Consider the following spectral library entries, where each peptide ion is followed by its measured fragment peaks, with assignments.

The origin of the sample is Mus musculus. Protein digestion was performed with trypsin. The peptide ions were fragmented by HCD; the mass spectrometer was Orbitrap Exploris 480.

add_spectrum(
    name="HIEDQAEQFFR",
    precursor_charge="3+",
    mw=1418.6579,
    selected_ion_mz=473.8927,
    masses=[175.118, 201.124, 191.118, 597.304, 251.150, 364.685, 623.284, 495.220, 514.299, 512.246, 728.365, 726.355, 456.257, 694.312, 469.254, 288.202, 322.189, 580.288, 223.156, 345.225, 575.318, 248.161, 752.409, 530.294, 595.306, 817.360, 367.126, 606.252, 631.310, 586.306, 307.139, 1360.427, 187.145, 381.211, 156.442, 190.409, 202.242],
    heights=[100, 100, 89, 87, 66, 62, 58, 54, 52, 51, 50, 50, 49, 42, 42, 41, 38, 36, 32, 32, 29, 28, 28, 27, 25, 24, 23, 23, 23, 22, 21, 21, 20, 20, 19, 18, 18],
    ion=["y1+", "", "", "y4+", "b2+", "", "b5+", "b4+", "", "", "", "y5+", "", "b6+", "y3+", "", "y2+", "y4-NH3+", "a2+", "", "", "", "", "", "", "", "", "b5-NH3+", "", "", "", "", "", "", "", "", ""]
)
Reliability: 0.99

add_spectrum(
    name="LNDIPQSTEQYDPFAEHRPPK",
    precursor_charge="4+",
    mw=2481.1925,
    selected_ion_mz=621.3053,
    masses=[235.108, 668.803, 539.794, 613.282, 263.103, 343.162, 677.314, 733.865, 668.302, 1078.573, 799.377, 226.120, 676.815, 217.137, 733.357, 394.142, 456.247, 341.219, 634.381, 612.781, 763.402, 593.306, 807.386, 678.839, 615.001, 597.306, 996.488, 834.452, 185.071, 901.430, 540.804, 807.900, 798.897, 497.318, 428.250, 228.135, 614.668, 576.274, 458.234, 183.113, 1226.593, 197.128, 2308.413, 230.078, 575.293, 498.750, 230.151, 291.385],
    heights=[100, 91, 87, 84, 84, 75, 71, 63, 58, 44, 33, 33, 32, 32, 28, 27, 27, 27, 25, 24, 23, 23, 22, 20, 19, 19, 18, 17, 16, 16, 16, 16, 16, 16, 15, 15, 15, 15, 15, 14, 14, 14, 14, 13, 13, 13, 13, 11],
    ion=["", "", "y9++", "", "", "b3+", "", "y12-H2O++", "", "y9+", "", "", "", "", "", "", "b4+", "y3+", "y5+", "", "", "", "y13++", "y11++", "", "y10++", "", "y7+", "", "y15++", "", "", "", "y4+", "a4+", "b2+", "", "", "", "", "", "", "", "", "", "", "", ""]
)
Reliability: 0.99